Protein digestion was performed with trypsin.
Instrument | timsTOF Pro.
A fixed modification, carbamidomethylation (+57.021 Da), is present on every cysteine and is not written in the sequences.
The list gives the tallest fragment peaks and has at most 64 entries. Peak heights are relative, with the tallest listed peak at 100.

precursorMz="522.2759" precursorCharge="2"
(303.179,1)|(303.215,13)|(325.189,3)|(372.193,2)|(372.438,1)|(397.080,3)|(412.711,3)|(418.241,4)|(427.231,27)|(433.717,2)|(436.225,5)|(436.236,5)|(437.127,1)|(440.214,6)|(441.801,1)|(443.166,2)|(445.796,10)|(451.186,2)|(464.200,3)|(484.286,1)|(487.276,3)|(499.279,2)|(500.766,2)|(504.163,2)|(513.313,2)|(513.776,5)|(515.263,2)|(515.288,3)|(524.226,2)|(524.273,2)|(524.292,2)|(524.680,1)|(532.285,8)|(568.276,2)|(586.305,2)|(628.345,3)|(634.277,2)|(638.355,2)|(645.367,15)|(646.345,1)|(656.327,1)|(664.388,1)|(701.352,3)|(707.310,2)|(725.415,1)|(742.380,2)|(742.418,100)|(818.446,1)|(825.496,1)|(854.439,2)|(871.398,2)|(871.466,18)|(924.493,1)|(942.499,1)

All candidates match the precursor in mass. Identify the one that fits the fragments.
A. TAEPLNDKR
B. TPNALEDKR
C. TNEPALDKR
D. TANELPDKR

Answer: A, TAEPLNDKR. Matched b and y fragment ions: 8 for A, 3 for B, 3 for C and 6 for D.

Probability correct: 99%
Fragment ions: 303.215 = y2, 325.189 = int. PLN, 418.241 = y3, 427.231 = y7-18^2+, 436.236 = y7^2+, 440.214 = int. PLND, 515.263 = y4-17, 532.285 = y4, 628.345 = y5-17, 645.367 = y5, 742.418 = y6, 854.439 = y7-17, 871.466 = y7, 924.493 = y8-18, 942.499 = y8